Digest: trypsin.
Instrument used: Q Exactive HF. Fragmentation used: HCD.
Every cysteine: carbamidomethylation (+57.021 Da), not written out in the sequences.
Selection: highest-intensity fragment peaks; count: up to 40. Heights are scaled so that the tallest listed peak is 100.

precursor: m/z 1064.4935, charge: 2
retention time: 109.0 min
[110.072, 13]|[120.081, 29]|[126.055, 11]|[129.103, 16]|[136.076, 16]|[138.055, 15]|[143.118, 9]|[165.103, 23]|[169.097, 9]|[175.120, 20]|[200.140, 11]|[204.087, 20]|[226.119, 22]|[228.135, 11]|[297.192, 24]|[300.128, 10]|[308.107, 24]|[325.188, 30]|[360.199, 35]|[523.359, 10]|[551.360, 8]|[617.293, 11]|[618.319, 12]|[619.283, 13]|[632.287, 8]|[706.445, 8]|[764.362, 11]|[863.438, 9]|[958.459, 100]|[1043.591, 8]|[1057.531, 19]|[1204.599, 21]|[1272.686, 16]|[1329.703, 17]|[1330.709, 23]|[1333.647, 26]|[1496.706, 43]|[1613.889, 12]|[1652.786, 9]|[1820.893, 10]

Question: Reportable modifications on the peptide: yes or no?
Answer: No modifications to list.

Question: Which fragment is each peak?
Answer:
y1	175.120
y3	360.199
y6	619.283
y9	958.459
y10	1057.531
y11	1204.599
y12	1333.647
y13	1496.706
y15	1652.786
y17	1820.893
b2	308.107
b6	632.287
internal PA	169.097
internal PAG	226.119
internal AGV	228.135
internal PAGV	325.188
internal PAGVYE	617.293
F immonium	120.081
Y immonium	136.076

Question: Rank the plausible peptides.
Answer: FCPAGVYEFVPLESGDGQR
Match probability: 99%
Alternative assignments: none

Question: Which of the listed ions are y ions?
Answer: y1, y3, y6, y9, y10, y11, y12, y13, y15 and y17.

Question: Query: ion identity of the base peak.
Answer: m/z 958.459 is labelled y9, which refers to the last 9 residues (PLESGDGQR), charge 1+.